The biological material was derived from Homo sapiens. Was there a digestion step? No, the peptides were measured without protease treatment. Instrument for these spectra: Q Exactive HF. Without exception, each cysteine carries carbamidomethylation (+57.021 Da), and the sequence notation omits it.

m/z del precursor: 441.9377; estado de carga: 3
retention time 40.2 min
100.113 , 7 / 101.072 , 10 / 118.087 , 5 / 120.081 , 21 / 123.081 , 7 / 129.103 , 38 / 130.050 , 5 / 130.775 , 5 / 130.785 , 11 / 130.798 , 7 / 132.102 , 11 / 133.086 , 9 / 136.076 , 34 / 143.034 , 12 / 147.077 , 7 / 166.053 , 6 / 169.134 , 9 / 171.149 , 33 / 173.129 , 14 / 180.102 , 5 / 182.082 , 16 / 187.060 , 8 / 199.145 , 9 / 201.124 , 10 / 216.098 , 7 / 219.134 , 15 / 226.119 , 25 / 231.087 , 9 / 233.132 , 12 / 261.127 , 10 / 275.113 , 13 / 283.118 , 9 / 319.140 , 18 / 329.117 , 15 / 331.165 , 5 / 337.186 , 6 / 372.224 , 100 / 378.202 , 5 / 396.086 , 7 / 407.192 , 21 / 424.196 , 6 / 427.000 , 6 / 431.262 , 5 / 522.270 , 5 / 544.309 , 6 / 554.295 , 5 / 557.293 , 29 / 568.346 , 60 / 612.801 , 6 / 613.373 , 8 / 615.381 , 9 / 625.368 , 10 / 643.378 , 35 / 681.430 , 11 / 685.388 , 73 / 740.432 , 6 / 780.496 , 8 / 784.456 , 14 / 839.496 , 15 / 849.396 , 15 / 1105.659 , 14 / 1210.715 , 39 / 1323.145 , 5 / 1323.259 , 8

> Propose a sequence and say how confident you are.
* LSQSKVLPVPQK (0.99)

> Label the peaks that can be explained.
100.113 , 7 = ? / 101.072 , 10 = Imm-Q / 118.087 , 5 = ? / 120.081 , 21 = ? / 123.081 , 7 = ? / 129.103 , 38 = y1-H2O / 130.050 , 5 = ? / 130.775 , 5 = ? / 130.785 , 11 = ? / 130.798 , 7 = ? / 132.102 , 11 = ? / 133.086 , 9 = ? / 136.076 , 34 = ? / 143.034 , 12 = ? / 147.077 , 7 = ? / 166.053 , 6 = ? / 169.134 , 9 = ? / 171.149 , 33 = ? / 173.129 , 14 = a2 / 180.102 , 5 = ? / 182.082 , 16 = ? / 187.060 , 8 = ? / 199.145 , 9 = ? / 201.124 , 10 = b2 / 216.098 , 7 = ? / 219.134 , 15 = ? / 226.119 , 25 = ? / 231.087 , 9 = ? / 233.132 , 12 = ? / 261.127 , 10 = ? / 275.113 , 13 = ? / 283.118 , 9 = ? / 319.140 , 18 = ? / 329.117 , 15 = ? / 331.165 , 5 = ? / 337.186 , 6 = ? / 372.224 , 100 = y3 / 378.202 , 5 = ? / 396.086 , 7 = ? / 407.192 , 21 = ? / 424.196 , 6 = ? / 427.000 , 6 = ? / 431.262 , 5 = ? / 522.270 , 5 = ? / 544.309 , 6 = b5 / 554.295 , 5 = ? / 557.293 , 29 = ? / 568.346 , 60 = y5 / 612.801 , 6 = ? / 613.373 , 8 = ? / 615.381 , 9 = a6 / 625.368 , 10 = b6-H2O / 643.378 , 35 = b6 / 681.430 , 11 = y6 / 685.388 , 73 = ? / 740.432 , 6 = ? / 780.496 , 8 = y7 / 784.456 , 14 = ? / 839.496 , 15 = ? / 849.396 , 15 = ? / 1105.659 , 14 = ? / 1210.715 , 39 = y11 / 1323.145 , 5 = ? / 1323.259 , 8 = ?